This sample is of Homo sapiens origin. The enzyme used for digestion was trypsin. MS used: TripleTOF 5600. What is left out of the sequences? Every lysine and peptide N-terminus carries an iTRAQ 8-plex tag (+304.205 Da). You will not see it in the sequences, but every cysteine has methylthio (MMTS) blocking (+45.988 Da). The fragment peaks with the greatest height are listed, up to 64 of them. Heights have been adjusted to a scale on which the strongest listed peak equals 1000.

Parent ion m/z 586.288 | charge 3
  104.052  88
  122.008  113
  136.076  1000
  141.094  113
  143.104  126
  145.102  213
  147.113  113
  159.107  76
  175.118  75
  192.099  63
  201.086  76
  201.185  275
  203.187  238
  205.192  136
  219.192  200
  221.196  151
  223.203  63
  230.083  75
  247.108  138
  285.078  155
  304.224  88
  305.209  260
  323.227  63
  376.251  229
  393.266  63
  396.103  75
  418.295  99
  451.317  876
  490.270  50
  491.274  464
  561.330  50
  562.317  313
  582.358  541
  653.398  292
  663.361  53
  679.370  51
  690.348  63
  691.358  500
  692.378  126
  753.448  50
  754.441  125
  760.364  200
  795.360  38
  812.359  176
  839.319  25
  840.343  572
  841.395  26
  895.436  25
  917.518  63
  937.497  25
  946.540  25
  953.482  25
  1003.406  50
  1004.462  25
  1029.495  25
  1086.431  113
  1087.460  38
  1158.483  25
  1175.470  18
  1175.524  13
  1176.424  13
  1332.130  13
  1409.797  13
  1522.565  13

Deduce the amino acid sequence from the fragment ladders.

The precursor sits at m/z 586.288 with charge 3+, so the neutral mass is 1755.842 Da.

In the y series, reading runs from the C-terminus and begins at water plus a proton (19.018):
y1 451.317: +432.299 = K(+304.21)
y2 582.358: +131.041 = M
y3 653.398: +71.040 = A
y4 754.441: +101.043 = T
y5 917.518: +163.077 = Y
Step from the final y ion to the whole peptide (MH+): 839.33 = a gap of unknown composition

The b ladder begins at 1.007 (a proton) and is read from the N-terminus:
b1 376.251: +375.244 = A with the terminal +304.21
b2 491.274: +115.023 = D
b3 562.317: +71.043 = A
b4 691.358: +129.041 = E
b5 840.343: +148.985 = C(+45.99)
b6 1003.406: +163.063 = Y

Assigned peptide ADAECYTAMK, theoretical mass 1755.846 Da.

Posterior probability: 0.99
Fragment ions: 104.052 [imm. M], 136.076 [imm. Y], 201.086 [int AE], 376.251 [b1], 451.317 [y1], 491.274 [b2], 562.317 [b3], 582.358 [y2], 653.398 [y3], 663.361 [a4], 691.358 [b4], 754.441 [y4], 812.359 [a5], 840.343 [b5], 917.518 [y5], 1003.406 [b6], 1175.524 [b8]